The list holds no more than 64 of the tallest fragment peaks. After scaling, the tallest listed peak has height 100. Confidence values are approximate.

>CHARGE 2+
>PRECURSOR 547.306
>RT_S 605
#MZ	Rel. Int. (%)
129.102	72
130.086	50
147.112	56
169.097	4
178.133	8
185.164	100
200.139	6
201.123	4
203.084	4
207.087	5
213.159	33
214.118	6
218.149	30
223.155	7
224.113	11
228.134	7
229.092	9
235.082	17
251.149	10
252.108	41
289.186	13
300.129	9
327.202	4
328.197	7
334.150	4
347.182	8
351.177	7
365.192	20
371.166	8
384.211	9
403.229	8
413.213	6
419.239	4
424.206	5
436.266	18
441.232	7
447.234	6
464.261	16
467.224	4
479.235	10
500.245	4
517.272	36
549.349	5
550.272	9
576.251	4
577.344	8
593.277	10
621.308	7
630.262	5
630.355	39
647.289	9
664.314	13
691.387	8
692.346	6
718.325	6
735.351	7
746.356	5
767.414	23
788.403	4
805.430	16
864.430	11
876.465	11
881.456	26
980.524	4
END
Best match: IVNHLNNAAK (high)
PTMs: none | Chemical formula: C47H80N16O14 | Calculated monoisotopic mass: 1092.6040 Da | Matched intensity: 84% | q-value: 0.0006 | Neutral mass: 1092.597 Da | Stretches of unproven order: none
Assignments:
y1-H2O	129.102
y1-NH3	130.086
y1	147.112
a2	185.164
y2-H2O	200.139
y2-NH3	201.123
b2	213.159
int. VN	214.118
y2	218.149
int. HL-CO	223.155
int. NH-CO	224.113
int. LN	228.134
int. NN	229.092
int. HL	251.149
int. NH	252.108
y3	289.186
int. NNA	300.129
b3	327.202
int. VNH	351.177
int. NHL	365.192
int. NNAA	371.166
y7^2+	384.211
y4	403.229
int. LNNA	413.213
a4	436.266
y8^2+	441.232
b4-NH3	447.234
b4	464.261
int. NHLN	479.235
y5-NH3	500.245
y5	517.272
a5	549.349
b5	577.344
y6	630.355
b6	691.387
y7	767.414
b7-NH3	788.403
b7	805.430
y8-NH3	864.430
b8	876.465
y8	881.456
y9	980.524

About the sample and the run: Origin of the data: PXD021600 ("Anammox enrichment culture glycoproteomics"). Species in the dataset: Candidatus Kuenenia stuttgartensis and Candidatus Brocadia sapporoensis. Proteins were proteolysed with trypsin. Peptides were fragmented with HCD and the spectra were recorded on Q Exactive.